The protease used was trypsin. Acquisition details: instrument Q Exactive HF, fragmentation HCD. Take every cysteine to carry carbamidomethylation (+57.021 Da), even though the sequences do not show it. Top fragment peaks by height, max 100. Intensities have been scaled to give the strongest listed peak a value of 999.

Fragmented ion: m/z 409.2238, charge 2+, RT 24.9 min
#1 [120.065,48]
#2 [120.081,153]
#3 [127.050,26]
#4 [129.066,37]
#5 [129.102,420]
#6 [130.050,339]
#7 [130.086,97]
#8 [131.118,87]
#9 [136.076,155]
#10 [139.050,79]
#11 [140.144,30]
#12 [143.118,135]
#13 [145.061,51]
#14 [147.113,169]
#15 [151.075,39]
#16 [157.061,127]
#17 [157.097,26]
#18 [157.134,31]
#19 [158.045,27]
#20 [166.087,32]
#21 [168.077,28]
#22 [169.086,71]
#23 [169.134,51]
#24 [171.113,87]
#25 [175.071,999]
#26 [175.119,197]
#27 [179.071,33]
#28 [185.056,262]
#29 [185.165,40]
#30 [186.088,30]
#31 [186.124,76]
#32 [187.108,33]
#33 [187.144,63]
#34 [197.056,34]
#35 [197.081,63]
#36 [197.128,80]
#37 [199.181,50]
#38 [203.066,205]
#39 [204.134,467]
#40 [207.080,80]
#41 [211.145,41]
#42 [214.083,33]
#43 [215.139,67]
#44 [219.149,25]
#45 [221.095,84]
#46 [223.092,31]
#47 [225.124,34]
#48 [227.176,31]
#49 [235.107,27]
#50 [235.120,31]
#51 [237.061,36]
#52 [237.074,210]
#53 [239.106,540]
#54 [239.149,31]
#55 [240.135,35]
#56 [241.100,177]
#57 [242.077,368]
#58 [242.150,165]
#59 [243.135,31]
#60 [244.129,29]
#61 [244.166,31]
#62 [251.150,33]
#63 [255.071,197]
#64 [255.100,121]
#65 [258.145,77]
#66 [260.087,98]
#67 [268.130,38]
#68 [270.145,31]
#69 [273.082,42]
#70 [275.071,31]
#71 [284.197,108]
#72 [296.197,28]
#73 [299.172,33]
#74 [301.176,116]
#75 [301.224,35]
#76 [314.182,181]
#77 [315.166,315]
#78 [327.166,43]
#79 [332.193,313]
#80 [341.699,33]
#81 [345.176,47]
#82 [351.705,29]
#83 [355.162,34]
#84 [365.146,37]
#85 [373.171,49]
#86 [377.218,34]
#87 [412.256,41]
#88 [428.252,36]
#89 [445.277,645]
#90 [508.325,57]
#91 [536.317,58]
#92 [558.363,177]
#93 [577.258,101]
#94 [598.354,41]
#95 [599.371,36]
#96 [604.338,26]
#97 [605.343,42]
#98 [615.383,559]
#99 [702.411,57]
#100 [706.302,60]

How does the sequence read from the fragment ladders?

Precursor m/z 409.2238, charge 2+, neutral mass 816.433 Da.

y ladder as read from the C-terminus, with water plus a proton (19.018) as the base:
y1 147.113: +128.095 = K
y2 204.134: +57.021 = G
y3 332.193: +128.059 = Q
y4 445.277: +113.084 = L/I
y5 558.363: +113.086 = L/I
y6 615.383: +57.020 = G
y7 702.411: +87.028 = S
The gap from the last y ion to the whole peptide (MH+) is 115.03, which corresponds to D

The b-ion series, read from the N-terminus, with a start of 1.007 (one proton):
b2 203.066: +202.059 = a gap that fits A + M, or D + S (order open)
b3 260.087: +57.021 = G
b4 373.171: +113.084 = L/I

The matching peptide is DSGLLQGK; 816.434 Da is its calculated mass. Telling L from I takes more than these masses.

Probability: 99%
Identified fragments: 127.05 (int SG-18); 129.10 (y1-18); 130.09 (y1-17); 143.12 (int GL-28); 145.06 (int SG); 147.11 (y1); 171.11 (int GL); 175.07 (a2); 185.06 (b2-18); 186.09 (int QG); 186.12 (y2-18); 187.11 (y2-17); 199.18 (int LL-28); 203.07 (b2); 204.13 (y2); 227.18 (int LL); 240.14 (int SGL-18); 242.08 (b3-18); 242.15 (int LQ); 258.15 (int SGL); 260.09 (b3); 284.20 (int GLL); 299.17 (int LQG); 314.18 (y3-18); 315.17 (y3-17); 332.19 (y3); 345.18 (a4); 355.16 (b4-18); 373.17 (b4); 412.26 (int GLLQ); 428.25 (y4-17); 445.28 (y4); 558.36 (y5); 598.35 (y6-17); 615.38 (y6); 702.41 (y7)